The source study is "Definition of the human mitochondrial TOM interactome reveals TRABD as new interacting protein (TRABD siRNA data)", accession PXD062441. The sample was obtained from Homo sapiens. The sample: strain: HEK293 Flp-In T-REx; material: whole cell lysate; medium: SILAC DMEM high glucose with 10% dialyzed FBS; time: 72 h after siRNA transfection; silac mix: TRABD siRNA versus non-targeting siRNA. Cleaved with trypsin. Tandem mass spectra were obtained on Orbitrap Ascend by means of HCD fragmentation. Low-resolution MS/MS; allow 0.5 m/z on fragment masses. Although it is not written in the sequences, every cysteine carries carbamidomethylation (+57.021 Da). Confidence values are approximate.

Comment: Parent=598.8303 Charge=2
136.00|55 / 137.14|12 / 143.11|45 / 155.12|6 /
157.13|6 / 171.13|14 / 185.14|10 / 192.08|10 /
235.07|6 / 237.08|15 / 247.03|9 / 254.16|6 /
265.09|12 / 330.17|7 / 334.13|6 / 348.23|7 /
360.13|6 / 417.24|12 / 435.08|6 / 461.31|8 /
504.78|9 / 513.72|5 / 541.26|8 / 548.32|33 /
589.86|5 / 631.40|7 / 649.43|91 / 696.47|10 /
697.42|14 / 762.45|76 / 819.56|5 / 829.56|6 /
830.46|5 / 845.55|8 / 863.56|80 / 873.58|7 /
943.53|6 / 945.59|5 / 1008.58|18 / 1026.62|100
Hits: {"AVYTLTSLYR(+10.01)": 0.99}
Modified residues: a heavy SILAC label on R10; Backbone bonds with an ion: 7 of 9; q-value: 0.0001; Order taken from the database: A1-V2, T6-S7
Annotation:
m/z 136.00: imm Y
m/z 143.11: a2
m/z 171.13: b2
m/z 185.14: y1
m/z 330.17: y2-H2O
m/z 334.13: b3
m/z 348.23: y2
m/z 417.24: b4-H2O
m/z 461.31: y3
m/z 504.78: y8-H2O^2+
m/z 513.72: y8^2+
m/z 548.32: y4 or b5
m/z 589.86: precursor-H2O^2+
m/z 649.43: y5
m/z 762.45: y6
m/z 845.55: y7-H2O
m/z 863.56: y7
m/z 1008.58: y8-H2O
m/z 1026.62: y8